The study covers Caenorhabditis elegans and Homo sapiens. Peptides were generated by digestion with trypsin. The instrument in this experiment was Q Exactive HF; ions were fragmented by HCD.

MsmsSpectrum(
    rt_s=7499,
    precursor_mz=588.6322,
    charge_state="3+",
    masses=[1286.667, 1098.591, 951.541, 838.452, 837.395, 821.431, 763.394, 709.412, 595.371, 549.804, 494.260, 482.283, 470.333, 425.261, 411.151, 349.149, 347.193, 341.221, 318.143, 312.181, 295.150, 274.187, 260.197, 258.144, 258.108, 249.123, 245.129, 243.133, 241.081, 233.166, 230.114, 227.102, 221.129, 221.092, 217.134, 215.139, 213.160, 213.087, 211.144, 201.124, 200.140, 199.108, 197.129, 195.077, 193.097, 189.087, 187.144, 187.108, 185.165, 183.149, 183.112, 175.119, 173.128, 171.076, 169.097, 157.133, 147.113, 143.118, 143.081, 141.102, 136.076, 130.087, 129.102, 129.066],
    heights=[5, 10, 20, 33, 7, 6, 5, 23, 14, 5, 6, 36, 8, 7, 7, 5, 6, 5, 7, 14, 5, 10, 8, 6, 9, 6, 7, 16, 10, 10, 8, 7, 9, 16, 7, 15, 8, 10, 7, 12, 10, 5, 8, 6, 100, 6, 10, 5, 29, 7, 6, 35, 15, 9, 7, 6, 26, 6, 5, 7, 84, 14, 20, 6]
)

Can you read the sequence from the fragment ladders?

The uncharged mass of the precursor at m/z 588.6322 (3+) is 1762.875 Da.

y series read C-terminus first; origin at water plus a proton (19.018):
y1 175.119: +156.101 = R
y2 312.181: +137.062 = H
y3 425.261: +113.080 = L/I
y4 482.283: +57.022 = G
y5 595.371: +113.088 = L/I
y6 709.412: +114.041 = N
y7 838.452: +129.040 = E
y8 951.541: +113.089 = L/I
y9 1098.591: +147.050 = F
y11 1286.667: +188.076 = a gap that may be G + M, or S + T (this step gives no order)
Last y ion to whole peptide (MH+): 477.22 = a gap of unknown composition

In the b series, reading runs from the N-terminus and begins at a proton (1.007):
b2 221.092: +220.085 = a gap that may be G + Y (this step gives no order)
b3 349.149: +128.057 = Q

Joining the ladders at b 349.149 and y 1286.667: 129.07 = E

Reading, N- to C-terminus: [220.085]QE[188.076]FLENLGLHR (unresolved stretches are given as masses). Any L could be I.

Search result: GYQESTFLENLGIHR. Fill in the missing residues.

220.085 Da is GY, whose residues add up to 220.085.
188.076 Da is ST, whose residues add up to 188.080.
The whole peptide comes to 1762.864 Da, against 1762.875 measured.

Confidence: 99%
Annotated peaks:
193.097: a2
136.076: imm Y
482.283: y4
175.119: y1
838.452: y7
709.412: y6
951.541: y8
243.133: int(LE)
221.092: b2
215.139: int(LE-CO)
312.181: y2
595.371: y5
1098.591: y9
171.076: int(ST-H2O)
221.129: int(TF-CO)
258.108: int(QE)
230.114: int(QE-CO)
425.261: y3
821.431: y7-NH3
189.087: int(ST)
249.123: int(TF)
1286.667: y11
763.394: y13-H2O^2
295.150: y2-NH3
349.149: b3
549.804: y9^2